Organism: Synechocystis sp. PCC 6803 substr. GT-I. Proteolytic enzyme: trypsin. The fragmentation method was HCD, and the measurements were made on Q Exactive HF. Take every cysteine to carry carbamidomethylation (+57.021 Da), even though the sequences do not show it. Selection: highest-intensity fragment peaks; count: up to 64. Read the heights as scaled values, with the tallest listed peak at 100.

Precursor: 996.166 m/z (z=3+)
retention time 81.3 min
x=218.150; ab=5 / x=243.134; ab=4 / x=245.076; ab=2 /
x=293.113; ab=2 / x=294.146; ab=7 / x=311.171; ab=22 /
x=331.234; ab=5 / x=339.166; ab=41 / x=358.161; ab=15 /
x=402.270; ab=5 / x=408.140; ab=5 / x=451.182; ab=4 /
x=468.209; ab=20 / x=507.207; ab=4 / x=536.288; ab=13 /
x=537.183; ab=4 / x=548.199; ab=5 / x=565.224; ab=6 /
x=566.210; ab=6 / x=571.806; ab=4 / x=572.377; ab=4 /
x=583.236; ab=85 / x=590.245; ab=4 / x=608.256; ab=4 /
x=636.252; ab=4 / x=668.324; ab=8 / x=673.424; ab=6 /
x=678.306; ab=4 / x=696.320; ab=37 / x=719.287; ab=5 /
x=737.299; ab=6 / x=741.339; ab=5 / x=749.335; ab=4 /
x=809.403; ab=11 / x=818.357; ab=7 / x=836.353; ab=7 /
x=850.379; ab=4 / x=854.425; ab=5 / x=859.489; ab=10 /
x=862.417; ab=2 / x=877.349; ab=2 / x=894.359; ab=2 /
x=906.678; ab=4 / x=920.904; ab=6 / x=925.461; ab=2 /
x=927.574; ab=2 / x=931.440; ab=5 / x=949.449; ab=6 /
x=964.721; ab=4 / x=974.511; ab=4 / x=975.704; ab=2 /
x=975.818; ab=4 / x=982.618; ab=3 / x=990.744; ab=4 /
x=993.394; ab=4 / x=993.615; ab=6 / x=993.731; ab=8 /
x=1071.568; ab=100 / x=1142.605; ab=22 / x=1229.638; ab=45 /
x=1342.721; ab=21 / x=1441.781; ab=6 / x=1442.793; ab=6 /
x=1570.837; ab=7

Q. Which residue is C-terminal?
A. K, that is, lysine.

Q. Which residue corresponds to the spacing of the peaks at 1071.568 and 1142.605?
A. A difference of 71.037 is observed; it matches alanine (A), residue mass 71.037.

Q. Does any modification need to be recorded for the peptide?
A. Yes, it is modified: cyclisation to pyroglutamate on the N-terminus.

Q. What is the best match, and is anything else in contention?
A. [Gln->pyro-Glu]-QNIEDILSLEDYEVISAPDGETGLALAK
Conf.: 0.99

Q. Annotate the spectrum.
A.
ion	m/z
y2	218.150
y3	331.234
y4	402.270
y6	572.377
y7	673.424
y9	859.489
y10	974.511
y11	1071.568
y11^2	536.288
y12	1142.605
y12^2	571.806
y13	1229.638
y14	1342.721
y15	1441.781
y16	1570.837
b3	339.166
b4	468.209
b5	583.236
b6	696.320
b7	809.403
b4-NH3	451.182
b5-H2O	565.224
b5-NH3	566.210
b6-H2O	678.306
a3	311.171
a6	668.324
IE internal	243.134
ED internal	245.076
YE internal	293.113
IED internal	358.161
EDY internal	408.140
DYEV internal	507.207
EDYE internal	537.183
y15 iso1	1442.793

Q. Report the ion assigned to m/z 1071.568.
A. m/z 1071.568 is due to y11, that is, the last 11 residues (PDGETGLALAK), charge 1+.

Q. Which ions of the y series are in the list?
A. y2, y3, y4, y6, y7, y9, y10, y11, y12, y13, y14, y15 and y16.